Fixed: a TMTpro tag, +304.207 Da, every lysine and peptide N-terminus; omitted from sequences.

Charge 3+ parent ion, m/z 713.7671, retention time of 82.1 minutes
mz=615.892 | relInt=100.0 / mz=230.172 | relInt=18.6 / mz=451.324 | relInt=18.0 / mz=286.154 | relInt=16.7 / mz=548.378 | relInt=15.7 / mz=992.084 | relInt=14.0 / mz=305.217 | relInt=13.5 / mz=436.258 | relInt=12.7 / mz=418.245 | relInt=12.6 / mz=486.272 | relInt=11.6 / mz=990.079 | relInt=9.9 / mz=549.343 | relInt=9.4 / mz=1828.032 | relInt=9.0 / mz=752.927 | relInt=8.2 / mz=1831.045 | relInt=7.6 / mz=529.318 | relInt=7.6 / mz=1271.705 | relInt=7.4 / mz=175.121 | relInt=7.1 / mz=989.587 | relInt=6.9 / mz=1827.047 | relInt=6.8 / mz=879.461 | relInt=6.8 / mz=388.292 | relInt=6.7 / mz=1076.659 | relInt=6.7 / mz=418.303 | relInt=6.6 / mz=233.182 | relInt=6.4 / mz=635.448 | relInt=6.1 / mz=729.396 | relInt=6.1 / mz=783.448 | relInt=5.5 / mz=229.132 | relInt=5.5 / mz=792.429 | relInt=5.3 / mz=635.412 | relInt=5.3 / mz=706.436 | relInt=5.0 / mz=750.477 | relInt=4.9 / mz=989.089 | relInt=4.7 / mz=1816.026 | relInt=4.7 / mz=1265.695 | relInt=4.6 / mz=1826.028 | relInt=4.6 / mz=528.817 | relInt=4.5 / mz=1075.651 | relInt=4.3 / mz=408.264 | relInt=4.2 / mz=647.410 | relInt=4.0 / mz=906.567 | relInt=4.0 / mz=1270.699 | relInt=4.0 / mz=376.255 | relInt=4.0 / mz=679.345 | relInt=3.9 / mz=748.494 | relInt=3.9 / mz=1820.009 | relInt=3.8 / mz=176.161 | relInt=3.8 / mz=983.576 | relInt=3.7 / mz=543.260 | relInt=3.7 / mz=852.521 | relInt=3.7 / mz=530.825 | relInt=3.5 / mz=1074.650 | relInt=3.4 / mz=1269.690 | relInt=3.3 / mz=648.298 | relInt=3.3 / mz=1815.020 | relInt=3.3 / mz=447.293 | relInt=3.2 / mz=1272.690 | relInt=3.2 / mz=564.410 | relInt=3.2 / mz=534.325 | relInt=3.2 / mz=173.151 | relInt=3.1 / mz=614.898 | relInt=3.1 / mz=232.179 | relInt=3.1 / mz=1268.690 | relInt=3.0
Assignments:
| m/z | ion |
|---|---|
| 451.324 | y(1) |
| 305.217 | intact tag |
| 436.258 | b(1) |
| 549.343 | b(2) |
| 752.927 | b(8)^2+ |
| 635.448 | y(3) |
| 783.448 | b(4) |
| 635.412 | y(6)^2+ |
| 750.477 | y(4) |
| 408.264 | a(1) |
| 852.521 | y(10)^2+ |
| 564.410 | y(2) |
Peptide matches:
* MIYASSKDAIK [99%]
Mods: only the fixed ones; Elemental formula: C78[13C]21H166N16[15N]6O26S; Error: +9.5 ppm; Intensity explained: 19%; Bond coverage: 8 of 10; Observed mass: 2138.279 Da; Stretches of unproven order: Y3-A4, S6-K7
Looks chimeric with: AASIFGGAKPVDTAAR/3 at m/z 714.09, with y(1) 175.121, y(4) 418.245, b(2) 447.293, b(3) 534.325, b(4) 647.410, y(7) 729.396

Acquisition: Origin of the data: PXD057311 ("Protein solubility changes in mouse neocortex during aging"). The sample material stems from Mus musculus. Experimental condition: run type: fraction series; material: neocortex; fraction: basic pH fraction 30. The protein sample was treated with trypsin for digestion. Peptides were fragmented with HCD and the spectra were recorded on Orbitrap Exploris 480.